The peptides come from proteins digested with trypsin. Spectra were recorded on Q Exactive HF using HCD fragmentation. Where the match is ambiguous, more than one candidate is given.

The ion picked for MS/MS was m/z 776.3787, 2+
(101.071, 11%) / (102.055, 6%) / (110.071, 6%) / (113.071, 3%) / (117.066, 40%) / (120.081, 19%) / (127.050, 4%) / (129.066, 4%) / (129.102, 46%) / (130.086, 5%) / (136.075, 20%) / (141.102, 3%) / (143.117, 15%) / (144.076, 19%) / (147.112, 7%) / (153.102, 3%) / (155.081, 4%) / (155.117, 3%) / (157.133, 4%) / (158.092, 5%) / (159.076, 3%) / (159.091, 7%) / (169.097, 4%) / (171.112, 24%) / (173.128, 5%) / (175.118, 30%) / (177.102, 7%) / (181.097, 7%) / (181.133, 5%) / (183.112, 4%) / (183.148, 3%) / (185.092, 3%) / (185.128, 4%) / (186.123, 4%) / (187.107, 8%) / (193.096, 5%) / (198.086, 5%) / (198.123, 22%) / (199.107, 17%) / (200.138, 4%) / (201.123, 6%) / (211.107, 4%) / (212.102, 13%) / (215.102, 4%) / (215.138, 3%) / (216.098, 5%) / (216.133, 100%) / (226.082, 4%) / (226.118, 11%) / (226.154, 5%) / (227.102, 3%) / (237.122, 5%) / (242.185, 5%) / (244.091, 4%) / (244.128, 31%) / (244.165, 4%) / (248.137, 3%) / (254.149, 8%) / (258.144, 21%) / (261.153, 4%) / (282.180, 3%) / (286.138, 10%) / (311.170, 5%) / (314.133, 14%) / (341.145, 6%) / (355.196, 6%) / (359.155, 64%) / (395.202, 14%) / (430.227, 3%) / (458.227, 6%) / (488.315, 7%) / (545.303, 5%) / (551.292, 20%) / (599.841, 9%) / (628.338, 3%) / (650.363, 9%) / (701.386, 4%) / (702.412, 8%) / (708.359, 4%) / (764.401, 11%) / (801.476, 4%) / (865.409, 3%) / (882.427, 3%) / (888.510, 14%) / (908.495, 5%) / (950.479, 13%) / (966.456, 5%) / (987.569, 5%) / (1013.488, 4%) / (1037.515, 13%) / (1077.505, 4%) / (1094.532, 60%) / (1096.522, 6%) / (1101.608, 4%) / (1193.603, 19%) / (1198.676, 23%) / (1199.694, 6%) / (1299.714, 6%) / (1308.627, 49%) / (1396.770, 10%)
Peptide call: [Carbamidomethyl]-SVDVGSWNVGVGYR
ID confidence: weak, 55%
Could also be: other (weak, 45%)
Observed mass: 1550.743 Da
Fragment matches:
m/z 117.066: a1+
m/z 136.075: imm Y
m/z 158.092: y1-NH3+
m/z 159.091: imm W
m/z 175.118: y1+
m/z 187.107: int(VD-CO)
m/z 215.102: int(VD)
m/z 216.133: a2+
m/z 226.118: b2-H2O+
m/z 244.128: b2+
m/z 341.145: b3-H2O+
m/z 359.155: b3+
m/z 395.202: y3+
m/z 430.227: a4+
m/z 458.227: b4+
m/z 551.292: y5+
m/z 650.363: y6+
m/z 764.401: y7+
m/z 950.479: y8+
m/z 1037.515: y9+
m/z 1077.505: y10-NH3+
m/z 1094.532: y10+
m/z 1193.603: y11+
m/z 1308.627: y12+